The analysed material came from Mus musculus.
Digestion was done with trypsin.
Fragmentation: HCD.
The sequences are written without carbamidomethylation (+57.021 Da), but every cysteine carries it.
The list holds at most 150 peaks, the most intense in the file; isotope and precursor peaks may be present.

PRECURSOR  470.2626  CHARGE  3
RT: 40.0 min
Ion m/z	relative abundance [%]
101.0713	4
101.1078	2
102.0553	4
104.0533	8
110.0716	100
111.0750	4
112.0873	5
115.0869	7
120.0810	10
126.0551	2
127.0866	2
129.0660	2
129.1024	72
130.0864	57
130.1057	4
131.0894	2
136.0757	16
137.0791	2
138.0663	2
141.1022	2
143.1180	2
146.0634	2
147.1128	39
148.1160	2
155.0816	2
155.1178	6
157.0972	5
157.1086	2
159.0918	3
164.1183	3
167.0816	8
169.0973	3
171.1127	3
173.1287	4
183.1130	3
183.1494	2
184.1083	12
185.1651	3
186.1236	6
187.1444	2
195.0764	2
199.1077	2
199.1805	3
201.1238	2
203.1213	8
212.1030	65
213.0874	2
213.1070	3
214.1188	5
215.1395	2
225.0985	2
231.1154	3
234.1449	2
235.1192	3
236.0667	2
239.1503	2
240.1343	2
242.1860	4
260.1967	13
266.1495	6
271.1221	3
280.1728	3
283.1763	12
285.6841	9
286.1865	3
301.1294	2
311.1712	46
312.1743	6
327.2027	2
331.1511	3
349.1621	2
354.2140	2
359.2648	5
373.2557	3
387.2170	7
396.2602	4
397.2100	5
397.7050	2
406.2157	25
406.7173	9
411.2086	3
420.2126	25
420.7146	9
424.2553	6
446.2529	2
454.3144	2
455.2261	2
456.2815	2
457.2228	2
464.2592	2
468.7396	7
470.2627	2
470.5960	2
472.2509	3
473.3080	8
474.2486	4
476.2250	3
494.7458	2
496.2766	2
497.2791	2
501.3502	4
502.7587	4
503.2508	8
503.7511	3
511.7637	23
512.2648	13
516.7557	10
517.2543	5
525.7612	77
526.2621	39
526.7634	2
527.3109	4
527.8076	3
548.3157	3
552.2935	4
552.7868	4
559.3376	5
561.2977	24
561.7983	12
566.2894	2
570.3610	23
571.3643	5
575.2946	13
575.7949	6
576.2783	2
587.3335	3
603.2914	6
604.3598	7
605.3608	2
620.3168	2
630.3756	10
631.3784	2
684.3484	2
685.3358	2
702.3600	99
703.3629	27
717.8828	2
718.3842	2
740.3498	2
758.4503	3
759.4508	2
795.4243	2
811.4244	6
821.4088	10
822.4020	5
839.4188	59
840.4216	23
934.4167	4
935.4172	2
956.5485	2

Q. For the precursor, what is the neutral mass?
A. Multiplying (m/z − 1.00728) by 3 gives a neutral mass of 1407.766 Da.

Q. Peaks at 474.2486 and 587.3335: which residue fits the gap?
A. The residue mass of leucine or isoleucine (L/I) is 113.0841, which matches the gap of 113.0849.

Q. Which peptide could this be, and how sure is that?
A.
1. VMRSLDHPNVLK: 99%

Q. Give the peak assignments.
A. y1 = 147.1128, y2 = 260.1967, y3 = 359.2648, y4 = 473.3080, y5 = 570.3610, y5++ = 285.6841, y6++ = 354.2140, b2 = 231.1154, b3 = 387.2170, b4 = 474.2486, b5 = 587.3335, b6 = 702.3600, b7 = 839.4188, b7++ = 420.2126, b9++ = 525.7612, b10++ = 575.2946, y1-H2O = 129.1024, y1-NH3 = 130.0864, y2-H2O = 242.1860, y4-NH3 = 456.2815, b4-NH3 = 457.2228, b6-H2O = 684.3484, b6-NH3 = 685.3358, b7-H2O = 821.4088, b7-H2O++ = 411.2086, b9-H2O++ = 516.7557, b10-H2O++ = 566.2894, a2 = 203.1213, a4 = 446.2529, a5 = 559.3376, a7 = 811.4244, precursor-H2O+++ = 464.2592, precursor+++ = 470.2627, internal SL-CO = 173.1287, internal SL-H2O = 183.1130, internal PN-CO = 184.1083, internal NV-CO = 186.1236, internal SL = 201.1238, internal PN = 212.1030, internal NV = 214.1188, internal HP = 235.1192, internal PNV = 311.1712, internal NVL = 327.2027, internal HPN = 349.1621, internal PNVL = 424.2553, internal RSLD = 472.2509, K immonium = 101.1078, M immonium = 104.0533, H immonium = 110.0716, R-NH3 immonium = 112.0873, H immonium M+1 = 111.0750, y1-H2O M+1 = 130.1057, y1-NH3 M+1 = 131.0894, y1 M+1 = 148.1160, internal PN M+1 = 213.1070, y5++ M+1 = 286.1865, internal PNV M+1 = 312.1743, b7++ M+1 = 420.7146, precursor+++ M+1 = 470.5960, b9-H2O++ M+1 = 517.2543, b9++ M+1 = 526.2621, b9++ M+2 = 526.7634, y5 M+1 = 571.3643, b10++ M+1 = 575.7949, b6 M+1 = 703.3629, b7 M+1 = 840.4216

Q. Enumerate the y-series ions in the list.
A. y1, y2, y3, y4, y5 and y6.

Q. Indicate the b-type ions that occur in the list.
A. b2, b3, b4, b5, b6, b7, b9 and b10.

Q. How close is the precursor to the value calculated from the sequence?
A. Calculation gives m/z 470.2625, hence an error of +0.2 ppm.